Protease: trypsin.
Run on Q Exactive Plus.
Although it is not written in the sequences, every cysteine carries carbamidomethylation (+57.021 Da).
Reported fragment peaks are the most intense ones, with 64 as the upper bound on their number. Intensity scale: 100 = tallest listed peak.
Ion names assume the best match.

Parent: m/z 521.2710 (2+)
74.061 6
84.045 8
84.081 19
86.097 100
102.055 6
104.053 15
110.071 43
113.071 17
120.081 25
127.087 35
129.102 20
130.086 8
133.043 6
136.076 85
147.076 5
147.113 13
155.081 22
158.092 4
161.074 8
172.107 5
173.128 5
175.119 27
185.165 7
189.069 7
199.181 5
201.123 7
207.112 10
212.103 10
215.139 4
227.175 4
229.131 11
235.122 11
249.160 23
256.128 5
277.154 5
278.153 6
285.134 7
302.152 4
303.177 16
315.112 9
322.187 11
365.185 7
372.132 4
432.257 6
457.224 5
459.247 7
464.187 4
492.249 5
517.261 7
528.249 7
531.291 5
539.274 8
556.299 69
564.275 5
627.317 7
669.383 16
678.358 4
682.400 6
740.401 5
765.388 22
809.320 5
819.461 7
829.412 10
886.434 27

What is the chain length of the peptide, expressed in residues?
The peptide has 9 residues.

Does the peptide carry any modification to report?
None.

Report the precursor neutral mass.
Neutral mass = 2 × (m/z − 1.00728) = 1040.527 Da.

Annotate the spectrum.
175.12 [y1] | 303.18 [y3] | 531.29 [y5] | 678.36 [y6] | 765.39 [y7] | 277.15 [b2] | 158.09 [y1-NH3] | 229.13 [y2-NH3] | 249.16 [a2] | 86.10 [imm. L/I] | 120.08 [imm. F] | 136.08 [imm. Y]

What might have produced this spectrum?
1) YLSFLDGAR | secure